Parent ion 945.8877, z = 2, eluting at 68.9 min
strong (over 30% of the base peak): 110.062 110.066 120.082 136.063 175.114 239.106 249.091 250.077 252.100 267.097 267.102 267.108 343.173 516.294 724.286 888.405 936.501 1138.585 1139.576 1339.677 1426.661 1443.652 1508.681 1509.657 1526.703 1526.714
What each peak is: 516.29 is y_5, 267.11 is b_2 +HE, 343.17 is y_3-NH3, 120.08 is imm F
First choice: HETSSMS(ph)DFSWGVANR
Match probability: 20%
Could also be: HETSS(ph)MSDFSWGVANR (prob. 15%); HETS(ph)SMSDFSWGVANR (prob. 10%); HET(ph)SSMSDFSWGVANR (prob. 10%)
Positional isomers that this scan does not fully resolve.
Measured neutral mass: 1889.761 Da

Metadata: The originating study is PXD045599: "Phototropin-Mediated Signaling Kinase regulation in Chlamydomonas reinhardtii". Organism: Chlamydomonas reinhardtii. The sample was digested using trypsin. The measurements were made on TripleTOF 5600.